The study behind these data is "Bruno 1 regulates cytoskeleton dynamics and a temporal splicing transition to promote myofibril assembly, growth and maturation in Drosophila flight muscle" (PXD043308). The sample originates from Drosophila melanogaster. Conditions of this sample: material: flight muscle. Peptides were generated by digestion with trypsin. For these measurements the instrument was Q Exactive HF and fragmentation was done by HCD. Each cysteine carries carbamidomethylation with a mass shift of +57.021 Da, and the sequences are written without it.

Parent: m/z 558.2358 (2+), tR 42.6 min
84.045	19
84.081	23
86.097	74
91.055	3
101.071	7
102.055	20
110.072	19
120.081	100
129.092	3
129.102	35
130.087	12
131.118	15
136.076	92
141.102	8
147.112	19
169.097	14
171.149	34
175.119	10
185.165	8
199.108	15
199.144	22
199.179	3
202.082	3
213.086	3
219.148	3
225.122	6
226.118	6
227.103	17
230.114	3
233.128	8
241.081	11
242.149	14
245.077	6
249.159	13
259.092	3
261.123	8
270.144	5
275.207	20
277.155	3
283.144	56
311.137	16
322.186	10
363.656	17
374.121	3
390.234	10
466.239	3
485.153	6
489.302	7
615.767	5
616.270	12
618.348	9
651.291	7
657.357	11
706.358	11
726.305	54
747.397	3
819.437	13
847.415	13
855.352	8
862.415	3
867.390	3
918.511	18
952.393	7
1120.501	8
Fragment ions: 136.076: imm(Y), 726.305: y5, 102.055: imm(E), 84.045: imm(E-18), 363.656: y5^2, 175.119: y1, 855.352: y6, 233.128: a2, 261.123: b2, 952.393: y7
First choice: YPEPCYMR [almost certain, 99%]
Molecular formula: C49H70N12O14S2
Monoisotopic mass: 1114.4576 Da
Mass error: -0.5 ppm
Share of listed intensity explained: 24%
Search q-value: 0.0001
Protein's organism: Drosophila melanogaster
Precursor neutral mass: 1114.457 Da
Stretches of unproven order: P4-M7
Probably mixed in: FYIQEEDEEVDKK [z=3] - 147.112: y1, 275.207: y2, 311.137: b2, 390.234: y3, 489.302: y4, 618.348: y5, 862.415: y7, 1120.501: y9